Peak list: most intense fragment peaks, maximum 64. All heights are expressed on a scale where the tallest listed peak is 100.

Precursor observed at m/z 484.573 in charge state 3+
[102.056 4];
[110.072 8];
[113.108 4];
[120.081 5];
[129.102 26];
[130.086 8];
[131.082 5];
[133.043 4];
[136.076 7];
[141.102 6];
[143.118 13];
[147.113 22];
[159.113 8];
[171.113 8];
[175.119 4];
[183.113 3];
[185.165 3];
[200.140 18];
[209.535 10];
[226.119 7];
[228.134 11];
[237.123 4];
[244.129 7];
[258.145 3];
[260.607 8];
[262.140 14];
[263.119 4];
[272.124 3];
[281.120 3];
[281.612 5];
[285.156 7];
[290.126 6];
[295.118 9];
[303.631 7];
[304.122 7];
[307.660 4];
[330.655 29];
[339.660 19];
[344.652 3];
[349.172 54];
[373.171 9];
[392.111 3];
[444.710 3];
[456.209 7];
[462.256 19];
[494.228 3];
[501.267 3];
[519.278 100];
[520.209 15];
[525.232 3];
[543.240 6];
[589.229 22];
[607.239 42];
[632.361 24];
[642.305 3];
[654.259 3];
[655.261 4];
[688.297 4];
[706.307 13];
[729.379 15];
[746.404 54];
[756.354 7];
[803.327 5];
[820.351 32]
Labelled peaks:
mz,ion
147.11,y1 +K
262.14,y2 +D
349.17,y3 +S
462.26,y4 +I
519.28,y5 +G
632.36,y6 +I
746.40,y7 +N
244.13,b2 +KN(deam)
373.17,b3 +E
520.21,b4 +M(ox)
260.61,b4 2+
607.24,b5 +S
304.12,b5 2+
706.31,b6 +V
820.35,b7 +N
129.10,y1-H2O
130.09,y1-NH3
501.27,y5-H2O
729.38,y7-NH3
226.12,b2-H2O
456.21,b4-CH4SO
543.24,b5-CH4SO
589.23,b5-H2O
295.12,b5-H2O 2+
642.31,b6-CH4SO
688.30,b6-H2O
344.65,b6-H2O 2+
756.35,b7-CH4SO
803.33,b7-NH3
143.12,int(IG-CO)
171.11,int(IG)
200.14,int(NI-CO)
228.13,int(NI)
258.15,int(GIS)
285.16,int(NIG)
392.11,int(N(deam)EM(ox))
102.06,immonium E
Assignment: KN(deam)EM(ox)SVNIGISDK, 98%
Molecular formula: C59H102N16O24S | Monoisotopic mass: 1450.6974 Da | Intensity explained: 79% | Bonds covered: 11 of 12 | Source protein: DNA starvation/stationary phase protection protein (H16_A3108, Q0K738) | Species: Cupriavidus necator | Order not fixed by the main ion series: K1-N2

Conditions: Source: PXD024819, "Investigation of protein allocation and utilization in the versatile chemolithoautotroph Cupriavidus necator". The sample is from Cupriavidus necator H16. Conditions of this sample: strain: H16 (DSM 428); genome: GCA_000009285.2; material: whole cells; setting: chemostat steady state; medium: minimal medium, ammonium limitation (fructose carbon source); dilution rate: 0.20 per hour. The proteins were cleaved with trypsin. For these measurements the instrument was Q Exactive HF and fragmentation was done by HCD.